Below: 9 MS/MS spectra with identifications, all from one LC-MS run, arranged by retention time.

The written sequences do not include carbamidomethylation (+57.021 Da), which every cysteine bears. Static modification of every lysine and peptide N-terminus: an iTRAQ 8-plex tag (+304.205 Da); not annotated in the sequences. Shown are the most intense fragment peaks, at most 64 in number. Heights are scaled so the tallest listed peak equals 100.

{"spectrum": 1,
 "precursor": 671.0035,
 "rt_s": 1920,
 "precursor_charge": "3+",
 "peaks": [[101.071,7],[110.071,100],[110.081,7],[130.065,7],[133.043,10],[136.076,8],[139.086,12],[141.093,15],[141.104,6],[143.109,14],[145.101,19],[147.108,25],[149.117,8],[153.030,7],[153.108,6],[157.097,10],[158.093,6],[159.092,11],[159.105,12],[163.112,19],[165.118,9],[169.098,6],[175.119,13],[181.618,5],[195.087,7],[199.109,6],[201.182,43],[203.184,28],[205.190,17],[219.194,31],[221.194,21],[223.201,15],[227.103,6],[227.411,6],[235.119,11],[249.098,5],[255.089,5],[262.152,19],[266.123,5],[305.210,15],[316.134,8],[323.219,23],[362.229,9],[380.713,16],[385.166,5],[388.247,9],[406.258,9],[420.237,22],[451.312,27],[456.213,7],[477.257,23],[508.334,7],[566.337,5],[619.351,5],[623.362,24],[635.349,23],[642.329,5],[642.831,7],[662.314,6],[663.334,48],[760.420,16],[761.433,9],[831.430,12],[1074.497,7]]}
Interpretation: DGWPAM(ox)CIHGDK [almost certain]
PTMs: oxidation on M6 | Molecular formula: C73[13C]14H135N23[15N]2O25S2 | Bonds covered: 8 of 11 | Source protein: RNA helicase (DDX17, A0A452FIP5) | Protein positions: 441-452 | Protein's organism: Capra hircus | Stretches of unproven order: P4-A5, M6-I8
Assigned peaks: y_1 +K 451.312, y_2 +D 566.337, y_3 +G 623.362, y_4 +H 760.420, y_4++ 380.713, b_1 +D 420.237, b_2 +G 477.257, b_3 +W 663.334, b_5 +PA 831.430, Imm-H 110.071, Imm-C(cam) 133.043, Imm-W 159.092, cleaved tag 305.210

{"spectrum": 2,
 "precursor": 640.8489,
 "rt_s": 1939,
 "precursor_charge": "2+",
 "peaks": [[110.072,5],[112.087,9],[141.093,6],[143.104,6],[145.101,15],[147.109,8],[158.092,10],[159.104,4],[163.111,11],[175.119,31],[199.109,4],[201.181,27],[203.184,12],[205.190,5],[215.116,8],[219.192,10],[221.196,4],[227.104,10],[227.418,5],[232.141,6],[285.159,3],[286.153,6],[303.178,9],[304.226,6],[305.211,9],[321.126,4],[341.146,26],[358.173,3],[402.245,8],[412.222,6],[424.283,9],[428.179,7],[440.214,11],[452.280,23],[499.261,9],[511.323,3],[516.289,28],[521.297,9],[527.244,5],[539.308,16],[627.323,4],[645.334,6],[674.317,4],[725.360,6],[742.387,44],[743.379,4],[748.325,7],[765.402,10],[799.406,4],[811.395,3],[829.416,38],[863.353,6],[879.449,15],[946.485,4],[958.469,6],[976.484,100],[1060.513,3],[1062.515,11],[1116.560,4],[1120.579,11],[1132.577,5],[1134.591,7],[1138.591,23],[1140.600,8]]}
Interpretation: FSPENVAGR [almost certain]
PTMs: only the fixed ones | Molecular formula: C49[13C]7H89N16[15N]O17 | Bonds covered: 8 of 8 | Stretches of unproven order: none
Assigned peaks: y_1 +R 175.119, y_2 +G 232.141, y_3 +A 303.178, y_4 +V 402.245, y_5 +N 516.289, y_6 +E 645.334, y_7 +P 742.387, y_8 +S 829.416, b_1 +F 452.280, b_2 +S 539.308, b_4 +PE 765.402, b_5 +N 879.449, y_1-NH3 158.092, y_2-NH3 215.116, y_3-NH3 286.153, y_5-NH3 499.261, y_6-H2O 627.323, y_7-NH3 725.360, y_8-H2O 811.395, b_2-H2O 521.297, a_1 424.283, a_2 511.323, PE-CO internal 199.109, PE internal 227.104, PEN internal 341.146, SPEN internal 428.179, PENV internal 440.214, Imm-R-NH3 112.087, cleaved tag 305.211

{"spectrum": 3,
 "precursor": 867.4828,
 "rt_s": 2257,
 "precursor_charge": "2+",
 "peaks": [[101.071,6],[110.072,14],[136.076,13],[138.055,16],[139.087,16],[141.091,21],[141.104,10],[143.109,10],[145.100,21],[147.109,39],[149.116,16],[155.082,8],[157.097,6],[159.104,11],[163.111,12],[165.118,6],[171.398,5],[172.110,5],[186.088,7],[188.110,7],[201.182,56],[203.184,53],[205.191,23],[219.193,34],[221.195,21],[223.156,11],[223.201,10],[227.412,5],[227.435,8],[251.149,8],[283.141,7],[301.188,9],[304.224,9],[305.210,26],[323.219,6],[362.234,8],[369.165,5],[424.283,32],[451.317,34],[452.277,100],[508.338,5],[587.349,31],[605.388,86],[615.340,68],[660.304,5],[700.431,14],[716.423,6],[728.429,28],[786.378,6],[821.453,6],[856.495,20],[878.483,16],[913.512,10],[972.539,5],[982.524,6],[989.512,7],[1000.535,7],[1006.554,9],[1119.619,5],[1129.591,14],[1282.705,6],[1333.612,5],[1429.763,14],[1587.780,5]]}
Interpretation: FYIQGSEPGK [almost certain]
PTMs: only the fixed ones | Molecular formula: C66[13C]14H124N18[15N]2O22 | Bonds covered: 9 of 9 | Source protein: Mitochondrial import inner membrane translocase subunit Tim21 (TIMM21, A0A452DKZ4) | Protein positions: 195-204 | Protein's organism: Capra hircus | Stretches of unproven order: none
Assigned peaks: y_1 +K 451.317, y_2 +G 508.338, y_3 +P 605.388, y_5 +SE 821.453, y_6 +G 878.483, y_7 +Q 1006.554, y_8 +I 1119.619, y_9 +Y 1282.705, b_1 +F 452.277, b_2 +Y 615.340, b_3 +I 728.429, b_4 +Q 856.495, b_5 +G 913.512, b_6 +S 1000.535, b_7 +E 1129.591, y_4-H2O 716.423, y_7-NH3 989.512, b_6-H2O 982.524, a_1 424.283, a_2 587.349, a_3 700.431, a_6 972.539, PG internal 155.082, QG internal 186.088, Imm-Q 101.071, Imm-Y 136.076, cleaved tag 305.210

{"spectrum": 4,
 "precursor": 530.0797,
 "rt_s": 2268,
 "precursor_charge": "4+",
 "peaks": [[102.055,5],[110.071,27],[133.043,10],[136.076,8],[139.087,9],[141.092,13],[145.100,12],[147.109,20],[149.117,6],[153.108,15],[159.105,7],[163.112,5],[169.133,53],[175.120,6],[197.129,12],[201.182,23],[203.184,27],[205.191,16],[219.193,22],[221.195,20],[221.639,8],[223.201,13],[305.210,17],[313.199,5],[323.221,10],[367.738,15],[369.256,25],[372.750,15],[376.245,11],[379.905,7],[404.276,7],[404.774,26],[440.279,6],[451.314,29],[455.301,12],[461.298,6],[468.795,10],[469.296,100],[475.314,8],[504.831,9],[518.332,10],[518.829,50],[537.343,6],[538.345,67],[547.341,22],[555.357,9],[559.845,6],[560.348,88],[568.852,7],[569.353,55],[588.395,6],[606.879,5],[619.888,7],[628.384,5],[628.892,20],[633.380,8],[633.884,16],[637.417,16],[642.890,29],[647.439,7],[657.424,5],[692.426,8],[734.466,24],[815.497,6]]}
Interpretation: KAEVTFVPVSK [almost certain]
PTMs: only the fixed ones | Molecular formula: C77[13C]21H165N22[15N]3O25 | Bonds covered: 10 of 10 | Stretches of unproven order: none
Assigned peaks: y_1 +K 451.314, y_2 +S 538.345, y_3 +V 637.417, y_4 +P 734.466, y_4++ 367.738, b_1++ +K 369.256, b_2++ +A 404.774, b_3++ +E 469.296, b_4++ +V 518.829, b_5++ +T 569.353, b_6++ +F 642.890, b_7++ +V 692.426, b_5-H2O++ 560.348, b_6-H2O++ 633.884, VP-CO internal 169.133, VP internal 197.129, Imm-E 102.055, cleaved tag 305.210

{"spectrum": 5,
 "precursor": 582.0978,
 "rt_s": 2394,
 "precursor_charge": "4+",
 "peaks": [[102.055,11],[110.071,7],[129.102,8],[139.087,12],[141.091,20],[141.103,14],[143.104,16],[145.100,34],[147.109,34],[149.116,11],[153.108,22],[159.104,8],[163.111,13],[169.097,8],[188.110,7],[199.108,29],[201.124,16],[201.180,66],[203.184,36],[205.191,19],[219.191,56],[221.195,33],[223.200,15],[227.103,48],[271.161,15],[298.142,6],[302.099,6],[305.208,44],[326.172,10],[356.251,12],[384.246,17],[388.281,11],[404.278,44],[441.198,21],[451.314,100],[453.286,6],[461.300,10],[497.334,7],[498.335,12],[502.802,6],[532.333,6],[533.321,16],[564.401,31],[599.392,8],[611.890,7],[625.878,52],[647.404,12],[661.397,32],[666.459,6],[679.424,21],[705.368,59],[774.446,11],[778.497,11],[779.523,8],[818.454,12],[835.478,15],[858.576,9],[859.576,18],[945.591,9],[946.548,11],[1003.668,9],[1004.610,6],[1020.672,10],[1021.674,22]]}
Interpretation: VEGDLKAPEVDIK [almost certain]
PTMs: only the fixed ones | Molecular formula: C83[13C]21H177N24[15N]3O31 | Bonds covered: 10 of 12 | Source protein: AHNAK nucleoprotein (AHNAK, A0A452EQJ4) | Protein positions: 3566-3578 | Protein's organism: Capra hircus | Stretches of unproven order: G3-D4, P8-E9
Assigned peaks: y_1 +K 451.314, y_2 +I 564.401, y_3 +D 679.424, y_4 +V 778.497, y_6++ +PE 502.802, b_1 +V 404.278, b_2 +E 533.321, b_4 +GD 705.368, b_5 +L 818.454, b_6++ +K 625.878, b_7++ +A 661.397, b_9++ +PE 774.446, EGD internal 302.099, PEVD internal 441.198, Imm-E 102.055

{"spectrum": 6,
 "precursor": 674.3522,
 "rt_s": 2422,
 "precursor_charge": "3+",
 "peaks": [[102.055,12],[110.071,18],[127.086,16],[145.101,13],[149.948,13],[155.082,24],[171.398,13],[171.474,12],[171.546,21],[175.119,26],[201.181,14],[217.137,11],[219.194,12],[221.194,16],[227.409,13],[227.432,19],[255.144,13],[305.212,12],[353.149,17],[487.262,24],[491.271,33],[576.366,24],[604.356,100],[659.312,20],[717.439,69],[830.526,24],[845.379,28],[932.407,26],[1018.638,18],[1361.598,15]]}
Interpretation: EGLILASTSGEGDQSPR [almost certain]
PTMs: only the fixed ones | Molecular formula: C77[13C]7H141N24[15N]O32 | Bonds covered: 9 of 16 | Stretches of unproven order: E1-G2, A6-T8, G10-E11, G12-D13, Q14-P16
Assigned peaks: y_1 +R 175.119, y_4 +QSP 487.262, y_6 +GD 659.312, y_8 +GE 845.379, y_9 +S 932.407, b_2 +EG 491.271, b_3 +L 604.356, b_4 +I 717.439, b_5 +L 830.526, y_2-NH3 255.144, a_3 576.366, Imm-E 102.055, cleaved tag 305.212

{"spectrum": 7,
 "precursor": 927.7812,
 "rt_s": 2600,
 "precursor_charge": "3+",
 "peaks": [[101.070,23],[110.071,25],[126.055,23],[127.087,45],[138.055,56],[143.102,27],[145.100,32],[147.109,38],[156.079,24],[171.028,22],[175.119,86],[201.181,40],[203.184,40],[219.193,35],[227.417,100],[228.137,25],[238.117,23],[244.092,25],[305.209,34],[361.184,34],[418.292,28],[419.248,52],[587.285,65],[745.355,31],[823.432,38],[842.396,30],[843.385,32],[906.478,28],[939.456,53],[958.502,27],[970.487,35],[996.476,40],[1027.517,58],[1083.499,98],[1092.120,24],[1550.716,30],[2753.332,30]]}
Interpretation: NVM(ox)SAFGLTDDQVSGPPSAPAEDR [highly likely]
PTMs: oxidation on M3 | Molecular formula: C110[13C]7H185N32[15N]O43S | Bonds covered: 11 of 23 | Source protein: Trafficking from ER to golgi regulator (TFG, A0A452E1E7) | Protein positions: 181-204 | Protein's organism: Capra hircus | Stretches of unproven order: V2-A5, L8-V13, S18-A19, P20-D23
Assigned peaks: y_1 +R 175.119, y_5 587.285, y_7 +SA 745.355, y_8 +P 842.396, y_9 +P 939.456, y_10 +G 996.476, y_11 +S 1083.499, b_1 +N 419.248, b_5 823.432, b_6 +F 970.487, b_7 +G 1027.517, DQ internal 244.092, Imm-Q 101.070

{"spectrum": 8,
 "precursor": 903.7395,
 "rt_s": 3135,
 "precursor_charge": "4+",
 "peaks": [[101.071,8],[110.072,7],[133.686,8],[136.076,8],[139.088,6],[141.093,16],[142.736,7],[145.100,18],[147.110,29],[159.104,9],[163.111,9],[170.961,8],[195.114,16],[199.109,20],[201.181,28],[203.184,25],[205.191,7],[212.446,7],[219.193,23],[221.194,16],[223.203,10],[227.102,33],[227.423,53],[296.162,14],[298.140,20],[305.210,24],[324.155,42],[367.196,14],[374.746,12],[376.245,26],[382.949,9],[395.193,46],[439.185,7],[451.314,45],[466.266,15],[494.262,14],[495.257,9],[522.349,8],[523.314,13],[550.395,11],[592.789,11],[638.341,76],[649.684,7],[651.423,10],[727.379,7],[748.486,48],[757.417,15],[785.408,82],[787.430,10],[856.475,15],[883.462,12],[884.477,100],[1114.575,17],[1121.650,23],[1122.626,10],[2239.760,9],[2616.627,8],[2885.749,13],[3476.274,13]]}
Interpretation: AFDFVPPEAVPEQKDPDPEFPTVK [highly likely]
PTMs: only the fixed ones | Molecular formula: C147[13C]21H255N36[15N]3O48 | Bonds covered: 9 of 23 | Stretches of unproven order: P6-D17, P18-F20, T22-V23
Assigned peaks: y_1 +K 451.314, y_3 +TV 651.423, y_4 +P 748.486, y_4++ 374.746, y_7 +PEF 1121.650, b_1 +A 376.245, b_2 +F 523.314, b_3 +D 638.341, b_4 +F 785.408, b_5 +V 884.477, a_4 757.417, PEA internal 298.140, PPE internal 324.155, PPEA internal 395.193, Imm-Q 101.071, cleaved tag 305.210

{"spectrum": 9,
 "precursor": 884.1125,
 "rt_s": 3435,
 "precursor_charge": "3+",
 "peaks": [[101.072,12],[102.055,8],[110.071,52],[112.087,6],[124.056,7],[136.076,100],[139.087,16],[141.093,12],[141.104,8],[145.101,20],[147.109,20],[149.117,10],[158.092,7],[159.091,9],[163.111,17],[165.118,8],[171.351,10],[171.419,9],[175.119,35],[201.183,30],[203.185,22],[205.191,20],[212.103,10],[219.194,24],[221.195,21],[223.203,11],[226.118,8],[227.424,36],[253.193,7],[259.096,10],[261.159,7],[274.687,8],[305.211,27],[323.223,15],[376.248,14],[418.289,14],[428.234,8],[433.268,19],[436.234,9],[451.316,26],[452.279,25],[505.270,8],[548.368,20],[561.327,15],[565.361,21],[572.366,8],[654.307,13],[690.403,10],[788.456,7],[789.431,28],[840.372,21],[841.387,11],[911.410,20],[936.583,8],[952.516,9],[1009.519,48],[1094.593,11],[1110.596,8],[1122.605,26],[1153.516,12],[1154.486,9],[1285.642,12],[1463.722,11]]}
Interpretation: QQLDYGIYVINQAGESMFNR [almost certain]
PTMs: only the fixed ones | Molecular formula: C110[13C]7H180N31[15N]O36S | Bonds covered: 12 of 19 | Stretches of unproven order: L3-D4, Y8-I10, N11-Q12, G14-E15, S16-M17, F18-N19
Assigned peaks: y_1 +R 175.119, y_3 +FN 436.234, y_5 +SM 654.307, y_7 +GE 840.372, y_8 +A 911.410, y_10 +NQ 1153.516, b_1 +Q 433.268, b_2 +Q 561.327, b_4 +LD 789.431, b_5 +Y 952.516, b_6 +G 1009.519, b_7 +I 1122.605, y_1-NH3 158.092, y_15-NH3++ 841.387, Imm-Q 101.072, Imm-E 102.055, Imm-R-NH3 112.087, Imm-Y 136.076, cleaved tag 305.211

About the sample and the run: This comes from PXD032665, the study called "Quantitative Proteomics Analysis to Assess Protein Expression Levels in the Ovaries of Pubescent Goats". The sample is from Capra hircus. Experimental condition: strain: Anhui white goat; material: ovary; itraq mix: prepubertal and pubertal ovaries. The digestion used trypsin. The instrument used was Q Exactive HF.